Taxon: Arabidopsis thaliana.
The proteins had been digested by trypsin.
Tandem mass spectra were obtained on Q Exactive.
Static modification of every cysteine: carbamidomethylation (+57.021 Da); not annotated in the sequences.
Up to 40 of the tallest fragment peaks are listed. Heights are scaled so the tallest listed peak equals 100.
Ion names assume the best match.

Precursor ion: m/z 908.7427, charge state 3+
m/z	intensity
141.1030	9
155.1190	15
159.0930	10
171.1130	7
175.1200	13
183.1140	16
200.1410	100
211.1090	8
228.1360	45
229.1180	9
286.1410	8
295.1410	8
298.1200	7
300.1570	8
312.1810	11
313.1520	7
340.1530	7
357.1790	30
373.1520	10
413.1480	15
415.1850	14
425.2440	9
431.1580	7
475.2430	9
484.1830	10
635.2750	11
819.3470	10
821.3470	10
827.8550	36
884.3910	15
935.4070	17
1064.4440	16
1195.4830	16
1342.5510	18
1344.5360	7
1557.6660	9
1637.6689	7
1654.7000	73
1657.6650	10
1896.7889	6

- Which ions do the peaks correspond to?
  175.1200 y1 +R, 312.1810 y2 +H, 475.2430 y3 +Y, 635.2750 y4 +C, 821.3470 y5 +W, 935.4070 y6 +N, 1064.4440 y7 +E, 1195.4830 y8 +M, 1342.5510 y9 +F, 1654.7000 y12 +PSQ, 827.8550 y12^2, 884.3910 y13^2 +L, 228.1360 b2 +NI, 357.1790 b3 +E, 1637.6689 y12-NH3, 819.3470 y12-NH3^2, 211.1090 b2-NH3, 340.1530 b3-NH3, 200.1410 a2, 171.1130 int. AV, 229.1180 int. VE, 286.1410 int. DAV, 295.1410 int. PSQ-H2O, 300.1570 int. AVE, 313.1520 int. PSQ, 373.1520 int. WDA, 413.1480 int. EWD-H2O, 415.1850 int. DAVE, 431.1580 int. EWD, 159.0930 imm. W

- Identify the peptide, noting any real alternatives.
  NIEWDAVELPSQFMENWCYHR
Confidence in the match: 99%

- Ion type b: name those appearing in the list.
  b2 and b3.